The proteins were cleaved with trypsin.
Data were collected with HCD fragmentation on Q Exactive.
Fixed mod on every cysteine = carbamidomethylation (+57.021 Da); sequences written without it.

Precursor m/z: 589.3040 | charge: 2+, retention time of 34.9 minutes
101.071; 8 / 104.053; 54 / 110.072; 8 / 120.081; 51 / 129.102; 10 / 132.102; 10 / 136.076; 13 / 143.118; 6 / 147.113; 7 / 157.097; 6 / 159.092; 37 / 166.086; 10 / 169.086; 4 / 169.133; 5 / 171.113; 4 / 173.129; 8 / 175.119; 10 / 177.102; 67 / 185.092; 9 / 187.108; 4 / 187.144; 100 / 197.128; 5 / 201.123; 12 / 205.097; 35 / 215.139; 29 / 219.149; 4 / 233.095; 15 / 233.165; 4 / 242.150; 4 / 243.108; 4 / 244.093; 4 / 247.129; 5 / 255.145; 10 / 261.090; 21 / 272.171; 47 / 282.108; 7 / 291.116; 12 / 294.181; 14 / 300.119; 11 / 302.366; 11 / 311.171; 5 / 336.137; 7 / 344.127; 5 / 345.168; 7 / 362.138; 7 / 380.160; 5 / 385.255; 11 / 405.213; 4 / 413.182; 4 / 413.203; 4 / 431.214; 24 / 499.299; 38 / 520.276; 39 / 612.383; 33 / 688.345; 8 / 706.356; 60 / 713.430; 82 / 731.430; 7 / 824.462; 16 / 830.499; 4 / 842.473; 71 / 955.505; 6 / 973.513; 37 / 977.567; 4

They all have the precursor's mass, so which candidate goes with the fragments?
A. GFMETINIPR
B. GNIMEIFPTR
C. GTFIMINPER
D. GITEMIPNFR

Choose A, GFMETINIPR. In terms of matched b and y ions, the counts are 10 for A, 1 for B, 1 for C and 2 for D.

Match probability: 99%
Ion assignments:
104.05,immonium M
120.08,immonium F
175.12,y1
177.10,a2
187.14,int. TI-CO
197.13,int. TI-H2O
205.10,b2
215.14,int. TI
233.10,int. ME-CO
255.15,y2-NH3
261.09,int. ME
272.17,y2
336.14,b3
344.13,int. MET-H2O
362.14,int. MET
385.26,y3
499.30,y4
612.38,y5
713.43,y6
824.46,y7-H2O
842.47,y7
955.51,y8-H2O
973.51,y8